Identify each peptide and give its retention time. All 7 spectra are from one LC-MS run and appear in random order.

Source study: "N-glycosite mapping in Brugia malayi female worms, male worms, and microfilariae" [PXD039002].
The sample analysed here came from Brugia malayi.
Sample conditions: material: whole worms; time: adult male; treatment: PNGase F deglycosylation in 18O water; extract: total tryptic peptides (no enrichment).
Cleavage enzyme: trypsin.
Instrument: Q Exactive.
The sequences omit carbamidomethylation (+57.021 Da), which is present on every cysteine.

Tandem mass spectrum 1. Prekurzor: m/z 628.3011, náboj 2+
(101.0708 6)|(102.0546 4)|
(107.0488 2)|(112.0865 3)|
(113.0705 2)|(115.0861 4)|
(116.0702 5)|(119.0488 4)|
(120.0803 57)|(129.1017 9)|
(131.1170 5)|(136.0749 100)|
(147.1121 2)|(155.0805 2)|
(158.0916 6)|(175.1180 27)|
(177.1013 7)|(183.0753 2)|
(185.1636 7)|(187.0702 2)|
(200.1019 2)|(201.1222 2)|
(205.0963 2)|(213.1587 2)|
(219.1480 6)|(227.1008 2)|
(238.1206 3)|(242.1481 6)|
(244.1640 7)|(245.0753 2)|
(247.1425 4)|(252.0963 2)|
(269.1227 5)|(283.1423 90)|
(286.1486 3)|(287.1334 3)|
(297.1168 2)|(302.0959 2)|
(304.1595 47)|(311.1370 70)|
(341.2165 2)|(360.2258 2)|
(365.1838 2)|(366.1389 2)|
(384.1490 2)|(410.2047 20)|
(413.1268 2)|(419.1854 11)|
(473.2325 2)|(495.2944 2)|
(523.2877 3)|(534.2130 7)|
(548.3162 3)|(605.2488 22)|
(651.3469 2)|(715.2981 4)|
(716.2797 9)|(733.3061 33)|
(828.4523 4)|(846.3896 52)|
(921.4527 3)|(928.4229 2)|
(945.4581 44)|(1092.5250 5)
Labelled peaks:
- 175.1180: y1
- 304.1595: y2
- 419.1854: y3
- 534.2130: y4
- 605.2488: y5
- 733.3061: y6
- 846.3896: y7
- 945.4581: y8
- 473.2325: y8 2+
- 1092.5250: y9
- 311.1370: b2
- 410.2047: b3
- 523.2877: b4
- 651.3469: b5
- 158.0916: y1-NH3
- 286.1486: y2-H2O
- 287.1334: y2-NH3
- 715.2981: y6-H2O
- 716.2797: y6-NH3
- 928.4229: y8-NH3
- 283.1423: a2
- 495.2944: a4
- 185.1636: internal VL-CO
- 187.0702: internal AD
- 200.1019: internal QA
- 213.1587: internal VL
- 219.1480: internal FV-CO
- 242.1481: internal LQ
- 245.0753: internal DE
- 247.1425: internal FV
- 302.0959: internal ADD
- 341.2165: internal VLQ
- 360.2258: internal FVL
- 101.0708: imm. Q
- 102.0546: imm. E
- 112.0865: imm. R-NH3
- 120.0803: imm. F
- 136.0749: imm. Y
Peptide: YFVLQADDER, probability 99%
RT (min): 127.4

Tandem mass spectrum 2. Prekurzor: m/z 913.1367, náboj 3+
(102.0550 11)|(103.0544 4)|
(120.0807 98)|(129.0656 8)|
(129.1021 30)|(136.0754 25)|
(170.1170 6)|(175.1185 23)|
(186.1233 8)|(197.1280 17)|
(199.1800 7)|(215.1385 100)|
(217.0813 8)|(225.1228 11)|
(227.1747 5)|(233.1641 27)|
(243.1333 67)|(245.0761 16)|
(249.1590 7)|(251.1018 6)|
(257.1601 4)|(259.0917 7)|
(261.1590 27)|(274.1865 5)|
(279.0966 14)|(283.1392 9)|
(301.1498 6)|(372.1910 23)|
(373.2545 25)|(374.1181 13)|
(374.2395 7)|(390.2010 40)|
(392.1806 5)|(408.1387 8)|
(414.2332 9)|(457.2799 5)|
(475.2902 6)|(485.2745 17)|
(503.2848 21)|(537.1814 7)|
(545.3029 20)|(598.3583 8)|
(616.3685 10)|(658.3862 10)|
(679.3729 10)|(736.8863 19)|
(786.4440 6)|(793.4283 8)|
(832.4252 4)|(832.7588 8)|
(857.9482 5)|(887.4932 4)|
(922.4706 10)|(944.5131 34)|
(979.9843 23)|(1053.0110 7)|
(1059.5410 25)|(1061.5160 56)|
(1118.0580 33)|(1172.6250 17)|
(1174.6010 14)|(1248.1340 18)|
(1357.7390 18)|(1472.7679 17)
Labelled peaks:
- 175.1185: y1
- 274.1865: y2
- 373.2545: y3
- 545.3029: y5
- 658.3862: y6
- 786.4440: y7
- 887.4932: y8
- 944.5131: y9
- 1059.5410: y10
- 1172.6250: y11
- 1357.7390: y13
- 679.3729: y13 2+
- 1472.7679: y14
- 736.8863: y14 2+
- 793.4283: y15 2+
- 857.9482: y16 2+
- 922.4706: y17 2+
- 979.9843: y18 2+
- 1061.5160: y19 2+
- 1118.0580: y20 2+
- 1174.6010: y21 2+
- 1248.1340: y22 2+
- 832.4252: y22 3+
- 243.1333: b2
- 390.2010: b3
- 503.2848: b4
- 616.3685: b5
- 257.1601: y2-NH3
- 1053.0110: y19-NH3 2+
- 225.1228: b2-H2O
- 372.1910: b3-H2O
- 485.2745: b4-H2O
- 598.3583: b5-H2O
- 102.0550: a1
- 215.1385: a2
- 475.2902: a4
- 186.1233: internal GK
- 199.1800: internal LL-CO
- 217.0813: internal DE-CO
- 227.1747: internal LL
- 233.1641: internal IF-CO
- 245.0761: internal DE
- 251.1018: internal YD-CO
- 259.0917: internal EE
- 261.1590: internal IF
- 279.0966: internal YD
- 301.1498: internal DGK
- 374.1181: internal DEE
- 374.2395: internal IFL
- 392.1806: internal LYD
- 408.1387: internal YDE
- 414.2332: internal LDGK
- 537.1814: internal YDEE
- 120.0807: imm. F
- 136.0754: imm. Y
- 832.7588: y22 3+ isotope
Peptide: EIFLLYDEELDGKIDGTQIGDVVR, probability 99%
RT (min): 162.7

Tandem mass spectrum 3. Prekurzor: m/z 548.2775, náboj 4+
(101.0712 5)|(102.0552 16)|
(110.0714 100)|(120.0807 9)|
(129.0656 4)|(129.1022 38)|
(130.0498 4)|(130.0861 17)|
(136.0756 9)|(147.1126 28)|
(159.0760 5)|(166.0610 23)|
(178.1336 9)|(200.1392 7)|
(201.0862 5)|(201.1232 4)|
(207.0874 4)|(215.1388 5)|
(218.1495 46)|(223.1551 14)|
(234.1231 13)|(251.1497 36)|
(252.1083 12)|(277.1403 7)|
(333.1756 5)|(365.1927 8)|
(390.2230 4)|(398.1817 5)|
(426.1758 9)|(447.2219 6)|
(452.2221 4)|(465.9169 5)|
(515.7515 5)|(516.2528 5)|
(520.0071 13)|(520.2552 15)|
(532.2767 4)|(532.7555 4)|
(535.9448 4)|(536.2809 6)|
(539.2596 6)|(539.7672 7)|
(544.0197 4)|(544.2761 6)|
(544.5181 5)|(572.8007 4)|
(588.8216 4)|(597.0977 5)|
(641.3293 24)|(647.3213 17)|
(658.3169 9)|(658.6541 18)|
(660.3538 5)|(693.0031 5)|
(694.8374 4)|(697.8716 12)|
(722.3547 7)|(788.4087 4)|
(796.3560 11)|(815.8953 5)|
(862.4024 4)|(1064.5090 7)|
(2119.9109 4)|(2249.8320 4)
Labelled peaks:
- 147.1126: y1
- 218.1495: y2
- 333.1756: y3
- 447.2219: y4
- 572.8007: y10 2+
- 641.3293: y11 2+
- 697.8716: y12 2+
- 647.3213: y17 3+
- 693.0031: y18 3+
- 520.0071: y18 4+
- 251.1497: b2
- 365.1927: b3
- 452.2221: b4
- 277.1403: b5 2+
- 796.3560: b7
- 815.8953: b14 2+
- 658.3169: b17 3+
- 129.1022: y1-H2O
- 130.0861: y1-NH3
- 200.1392: y2-H2O
- 201.1232: y2-NH3
- 223.1551: a2
- 544.0197: precursor-NH3 4+
- 252.1083: internal HN
- 102.0552: imm. E
- 110.0714: imm. H
- 520.2552: y18 4+ isotope
- 658.6541: b17 3+ isotope
Peptide: IHNSTNEIHRLEGEINDAK, probability 99%
RT (min): 160.5

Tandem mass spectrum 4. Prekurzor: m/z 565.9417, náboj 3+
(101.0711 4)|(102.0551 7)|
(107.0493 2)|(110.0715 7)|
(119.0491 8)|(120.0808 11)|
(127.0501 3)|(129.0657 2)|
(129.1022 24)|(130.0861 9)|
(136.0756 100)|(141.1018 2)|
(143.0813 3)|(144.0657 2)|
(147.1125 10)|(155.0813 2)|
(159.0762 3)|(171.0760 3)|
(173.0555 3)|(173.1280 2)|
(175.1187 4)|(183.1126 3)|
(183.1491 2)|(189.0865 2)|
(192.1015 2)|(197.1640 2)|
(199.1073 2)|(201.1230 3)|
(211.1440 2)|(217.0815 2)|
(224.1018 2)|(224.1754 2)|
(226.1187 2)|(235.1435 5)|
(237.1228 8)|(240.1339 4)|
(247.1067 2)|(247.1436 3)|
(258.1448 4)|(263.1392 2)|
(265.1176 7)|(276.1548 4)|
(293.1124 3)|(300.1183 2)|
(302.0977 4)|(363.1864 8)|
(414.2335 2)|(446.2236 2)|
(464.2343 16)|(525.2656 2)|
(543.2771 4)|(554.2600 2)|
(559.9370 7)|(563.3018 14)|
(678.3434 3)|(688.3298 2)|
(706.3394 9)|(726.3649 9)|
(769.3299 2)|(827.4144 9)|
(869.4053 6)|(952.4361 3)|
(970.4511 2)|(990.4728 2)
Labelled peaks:
- 147.1125: y1
- 276.1548: y2
- 363.1864: y3
- 464.2343: y4
- 563.3018: y5
- 726.3649: y6
- 827.4144: y7
- 990.4728: y8
- 414.2335: b4
- 543.2771: b5
- 706.3394: b6
- 869.4053: b7
- 970.4511: b8
- 129.1022: y1-H2O
- 130.0861: y1-NH3
- 258.1448: y2-H2O
- 446.2236: y4-H2O
- 224.1754: b2-H2O
- 141.1018: b3-H2O 2+
- 199.1073: b4-NH3 2+
- 525.2656: b5-H2O
- 263.1392: b5-H2O 2+
- 688.3298: b6-H2O
- 952.4361: b8-H2O
- 678.3434: a6
- 559.9370: precursor-H2O 3+
- 171.0760: internal TS-H2O
- 173.0555: internal GD
- 173.1280: internal VT-CO
- 183.1126: internal VT-H2O
- 189.0865: internal TS
- 201.1230: internal VT
- 217.0815: internal SE
- 237.1228: internal YT-CO
- 247.1067: internal YT-H2O
- 265.1176: internal YT
- 293.1124: internal EY
- 302.0977: internal GDE
- 102.0551: imm. E
- 136.0756: imm. Y
Peptide: KIGDEYYTYVTSEK, probability 99%
RT (min): 138.6

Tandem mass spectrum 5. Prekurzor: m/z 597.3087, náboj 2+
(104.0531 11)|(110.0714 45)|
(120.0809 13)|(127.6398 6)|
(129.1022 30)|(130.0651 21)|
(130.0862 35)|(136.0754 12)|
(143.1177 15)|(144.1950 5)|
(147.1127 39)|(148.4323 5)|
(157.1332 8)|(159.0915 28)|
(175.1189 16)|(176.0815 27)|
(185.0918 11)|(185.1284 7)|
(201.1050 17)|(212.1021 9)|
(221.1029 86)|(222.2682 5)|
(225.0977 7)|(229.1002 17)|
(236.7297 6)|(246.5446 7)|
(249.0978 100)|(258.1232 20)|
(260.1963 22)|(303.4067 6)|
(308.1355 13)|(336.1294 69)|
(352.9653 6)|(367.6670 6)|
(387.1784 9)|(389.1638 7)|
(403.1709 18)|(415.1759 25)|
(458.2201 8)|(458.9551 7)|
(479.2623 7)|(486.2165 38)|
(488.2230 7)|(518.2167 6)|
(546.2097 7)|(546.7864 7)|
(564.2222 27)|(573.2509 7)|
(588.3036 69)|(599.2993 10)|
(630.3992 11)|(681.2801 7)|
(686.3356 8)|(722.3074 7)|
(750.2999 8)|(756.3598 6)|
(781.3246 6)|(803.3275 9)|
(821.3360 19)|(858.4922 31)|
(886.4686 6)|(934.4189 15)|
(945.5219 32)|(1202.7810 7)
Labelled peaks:
- 147.1127: y1
- 260.1963: y2
- 630.3992: y5
- 858.4922: y7
- 945.5219: y8
- 249.0978: b2
- 336.1294: b3
- 564.2222: b5
- 750.2999: b6
- 821.3360: b7
- 934.4189: b8
- 129.1022: y1-H2O
- 130.0862: y1-NH3
- 415.1759: b4-H2O
- 546.2097: b5-H2O
- 803.3275: b7-H2O
- 221.1029: a2
- 308.1355: a3
- 722.3074: a6
- 588.3036: precursor-H2O 2+
- 157.1332: internal AI-CO
- 185.0918: internal SP
- 185.1284: internal AI
- 201.1050: internal PM-CO
- 225.0977: internal HS
- 229.1002: internal PM
- 258.1232: internal WA
- 389.1638: internal MWA
- 486.2165: internal PMWA
- 599.2993: internal PMWAI
- 104.0531: imm. M
- 110.0714: imm. H
- 159.0915: imm. W
Peptide: (-17.03)-QHSPMWAIIK, probability 99%
RT (min): 146.6

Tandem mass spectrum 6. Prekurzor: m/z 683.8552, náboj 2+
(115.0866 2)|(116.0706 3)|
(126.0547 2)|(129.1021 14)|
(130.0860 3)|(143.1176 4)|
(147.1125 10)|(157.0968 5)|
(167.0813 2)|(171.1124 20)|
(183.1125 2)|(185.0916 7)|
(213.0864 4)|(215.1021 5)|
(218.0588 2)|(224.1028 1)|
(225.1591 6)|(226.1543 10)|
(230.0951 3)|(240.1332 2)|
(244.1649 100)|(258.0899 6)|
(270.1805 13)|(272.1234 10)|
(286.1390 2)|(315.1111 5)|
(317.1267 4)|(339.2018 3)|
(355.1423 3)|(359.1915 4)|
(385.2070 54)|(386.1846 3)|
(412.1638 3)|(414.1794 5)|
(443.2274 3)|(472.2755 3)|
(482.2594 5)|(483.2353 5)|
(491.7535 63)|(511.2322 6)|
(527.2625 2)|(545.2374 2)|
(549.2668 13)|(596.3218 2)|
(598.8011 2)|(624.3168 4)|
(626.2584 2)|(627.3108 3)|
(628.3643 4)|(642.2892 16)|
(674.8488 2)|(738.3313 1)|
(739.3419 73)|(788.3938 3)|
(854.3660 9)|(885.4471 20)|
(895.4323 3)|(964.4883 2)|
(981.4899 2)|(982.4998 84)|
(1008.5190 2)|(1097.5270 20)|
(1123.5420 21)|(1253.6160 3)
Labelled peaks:
- 147.1125: y1
- 244.1649: y2
- 359.1915: y3
- 472.2755: y4
- 628.3643: y6
- 788.3938: y7
- 885.4471: y8
- 443.2274: y8 2+
- 982.4998: y9
- 491.7535: y9 2+
- 1097.5270: y10
- 549.2668: y10 2+
- 598.8011: y11 2+
- 1253.6160: y12
- 627.3108: y12 2+
- 171.1124: b2
- 270.1805: b3
- 385.2070: b4
- 482.2594: b5
- 739.3419: b7
- 895.4323: b9
- 1008.5190: b10
- 1123.5420: b11
- 129.1021: y1-H2O
- 130.0860: y1-NH3
- 226.1543: y2-H2O
- 386.1846: y7-NH3 2+
- 964.4883: y9-H2O
- 483.2353: y9-NH3 2+
- 143.1176: a2
- 674.8488: precursor-H2O 2+
- 157.0968: internal GV
- 185.0916: internal DP-CO
- 213.0864: internal DP
- 215.1021: internal VD
- 218.0588: internal CG
- 230.0951: internal PC-CO
- 258.0899: internal PC
- 272.1234: internal GVD
- 315.1111: internal PCG
- 317.1267: internal CGV
- 355.1423: internal PPC
- 412.1638: internal PPCG
- 414.1794: internal PCGV
- 511.2322: internal PPCGV
- 527.2625: internal PCGVL
- 624.3168: internal PPCGVL
- 642.2892: internal PCGVLD
Peptide: LGVDPPCGVLDPK, probability 99%
RT (min): 127.9

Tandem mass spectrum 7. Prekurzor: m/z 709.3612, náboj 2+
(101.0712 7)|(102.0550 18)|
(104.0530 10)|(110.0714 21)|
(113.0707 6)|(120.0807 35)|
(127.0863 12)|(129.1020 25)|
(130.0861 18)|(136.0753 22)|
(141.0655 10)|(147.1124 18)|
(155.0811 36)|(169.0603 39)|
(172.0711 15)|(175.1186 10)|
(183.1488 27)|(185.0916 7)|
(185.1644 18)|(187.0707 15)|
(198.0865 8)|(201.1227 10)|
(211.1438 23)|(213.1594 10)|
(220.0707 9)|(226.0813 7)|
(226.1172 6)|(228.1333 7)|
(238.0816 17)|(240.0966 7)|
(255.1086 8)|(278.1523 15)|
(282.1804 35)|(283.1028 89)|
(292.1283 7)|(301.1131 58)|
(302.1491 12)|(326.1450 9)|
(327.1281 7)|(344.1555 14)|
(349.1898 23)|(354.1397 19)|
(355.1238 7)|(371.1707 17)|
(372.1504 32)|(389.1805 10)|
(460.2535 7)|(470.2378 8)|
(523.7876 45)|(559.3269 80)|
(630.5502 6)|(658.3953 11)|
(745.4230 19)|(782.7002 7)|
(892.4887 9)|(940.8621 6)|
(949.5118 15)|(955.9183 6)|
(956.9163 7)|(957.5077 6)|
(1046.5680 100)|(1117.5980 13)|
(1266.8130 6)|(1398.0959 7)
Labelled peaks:
- 147.1124: y1
- 278.1523: y2
- 349.1898: y3
- 559.3269: y5
- 658.3953: y6
- 745.4230: y7
- 892.4887: y8
- 949.5118: y9
- 1046.5680: y10
- 523.7876: y10 2+
- 1117.5980: y11
- 187.0707: b2
- 301.1131: b3
- 372.1504: b4
- 129.1020: y1-H2O
- 130.0861: y1-NH3
- 169.0603: b2-H2O
- 283.1028: b3-H2O
- 354.1397: b4-H2O
- 355.1238: b4-NH3
- 102.0550: a1
- 344.1555: a4
- 127.0863: internal PG-CO
- 155.0811: internal PG
- 172.0711: internal GN
- 183.1488: internal PL-CO
- 211.1438: internal PL
- 226.1172: internal APG
- 282.1804: internal PLA
- 292.1283: internal GFS
- 302.1491: internal PGF
- 389.1805: internal PGFS
- 104.0530: imm. M
- 120.0807: imm. F
Peptide: EGNAPGFSVPLAMK, probability 99%
RT (min): 136.2